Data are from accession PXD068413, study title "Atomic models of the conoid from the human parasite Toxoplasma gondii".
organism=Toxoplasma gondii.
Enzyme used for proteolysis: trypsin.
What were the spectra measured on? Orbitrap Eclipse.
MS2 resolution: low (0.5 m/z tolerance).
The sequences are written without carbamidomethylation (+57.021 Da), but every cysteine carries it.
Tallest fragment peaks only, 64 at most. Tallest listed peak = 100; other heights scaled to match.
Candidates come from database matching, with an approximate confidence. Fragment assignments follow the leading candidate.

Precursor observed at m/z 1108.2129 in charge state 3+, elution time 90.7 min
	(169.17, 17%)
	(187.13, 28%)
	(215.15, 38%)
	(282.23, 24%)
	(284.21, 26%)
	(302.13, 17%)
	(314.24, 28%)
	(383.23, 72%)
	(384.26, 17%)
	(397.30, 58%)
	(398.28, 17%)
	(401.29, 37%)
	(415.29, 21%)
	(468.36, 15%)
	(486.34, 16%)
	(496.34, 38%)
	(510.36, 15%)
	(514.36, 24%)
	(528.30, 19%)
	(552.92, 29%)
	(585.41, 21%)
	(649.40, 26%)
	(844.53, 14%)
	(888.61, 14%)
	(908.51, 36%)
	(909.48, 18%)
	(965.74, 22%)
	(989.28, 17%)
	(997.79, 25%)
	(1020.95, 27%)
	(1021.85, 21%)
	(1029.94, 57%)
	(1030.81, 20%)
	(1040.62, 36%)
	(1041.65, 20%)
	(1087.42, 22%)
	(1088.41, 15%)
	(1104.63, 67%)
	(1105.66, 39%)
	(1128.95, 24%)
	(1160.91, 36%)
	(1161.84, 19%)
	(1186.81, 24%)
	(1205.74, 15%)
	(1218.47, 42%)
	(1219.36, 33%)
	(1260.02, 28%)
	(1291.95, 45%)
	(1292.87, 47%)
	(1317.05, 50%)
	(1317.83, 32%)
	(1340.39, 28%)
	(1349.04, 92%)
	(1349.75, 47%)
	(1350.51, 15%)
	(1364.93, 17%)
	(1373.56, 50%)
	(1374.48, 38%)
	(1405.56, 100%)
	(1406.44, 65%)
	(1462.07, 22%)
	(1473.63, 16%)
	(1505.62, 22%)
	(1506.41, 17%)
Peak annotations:
649.40: y5
908.51: y8 +SGD
1104.63: y10 +PV
552.92: y10^2+
1205.74: y11 +T
1292.87: y12 +S
965.74: y18^2+
1029.94: y19^2+ +Q
1087.42: y20^2+ +D
1160.91: y21^2+ +F
1218.47: y22^2+ +D
1291.95: y23^2+ +F
1349.04: y24^2+ +N
1405.56: y25^2+ +L
1462.07: y26^2+ +I
1505.62: y27^2+ +S
215.15: b2 +VD
314.24: b3 +V
401.29: b4 +S
514.36: b5 +I
888.61: b8 +LNF
496.34: b5-H2O
187.13: a2
486.34: a5
909.48: y8 iso1
1105.66: y10 iso1
Rank 1: VDVSILNFDFDQRPSPSLSTPVSGDM[Oxidation]NQLK [99%]
Mods: oxidation on M26; Chemical formula: C144H228N38O50S; Monoisotopic mass: 3321.6187 Da; Observed mass: 3321.617 Da; Order taken from the database: V1-D2, R13-L18, P21-V22, S23-D25, M26-K30